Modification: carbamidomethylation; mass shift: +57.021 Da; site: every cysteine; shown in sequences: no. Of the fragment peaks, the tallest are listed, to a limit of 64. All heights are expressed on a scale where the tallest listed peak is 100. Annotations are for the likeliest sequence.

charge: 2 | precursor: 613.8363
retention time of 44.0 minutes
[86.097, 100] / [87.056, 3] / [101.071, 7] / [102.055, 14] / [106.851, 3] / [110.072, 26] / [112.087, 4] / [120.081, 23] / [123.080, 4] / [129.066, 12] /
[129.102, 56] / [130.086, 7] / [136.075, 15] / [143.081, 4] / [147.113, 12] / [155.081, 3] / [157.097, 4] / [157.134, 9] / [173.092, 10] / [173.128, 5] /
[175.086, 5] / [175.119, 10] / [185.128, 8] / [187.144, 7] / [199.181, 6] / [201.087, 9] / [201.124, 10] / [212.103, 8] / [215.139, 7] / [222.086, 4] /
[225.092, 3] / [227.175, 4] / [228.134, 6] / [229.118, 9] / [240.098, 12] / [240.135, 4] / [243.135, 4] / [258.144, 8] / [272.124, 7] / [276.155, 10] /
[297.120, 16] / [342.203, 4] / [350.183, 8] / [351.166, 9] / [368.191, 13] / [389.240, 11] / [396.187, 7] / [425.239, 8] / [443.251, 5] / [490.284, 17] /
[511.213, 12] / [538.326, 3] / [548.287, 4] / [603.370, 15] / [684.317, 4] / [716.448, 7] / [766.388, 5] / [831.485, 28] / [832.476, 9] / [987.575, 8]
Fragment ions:
147.113 y1
276.155 y2
389.240 y3
490.284 y4
603.370 y5
716.448 y6
831.485 y7
987.575 y9
240.098 b2
297.120 b3
396.187 b4
511.213 b5
129.102 y1-H2O
130.086 y1-NH3
258.144 y2-H2O
222.086 b2-H2O
212.103 a2
368.191 a4
157.097 GV internal
187.144 LT-CO internal
199.181 LL-CO internal
201.124 DL-CO internal
215.139 LT internal
227.175 LL internal
229.118 DL internal
243.135 IE internal
272.124 GVD internal
342.203 DLL internal
443.251 DLLT internal
86.097 immonium L/I
101.071 immonium Q
102.055 immonium E
ID: (pyro)-QQGVDLLTIEK
Confidence: 99%
Error: +2.1 ppm
Intensity explained: 67%
Bonds covered: 9 of 10
Species: Anaerostipes caccae
Neutral mass: 1225.658 Da
Order not fixed by the main ion series: Q1-Q2

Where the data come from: The study covers Anaerostipes caccae and Pseudoramibacter alactolyticus. enzyme=trypsin. Run on Q Exactive, fragmented with HCD.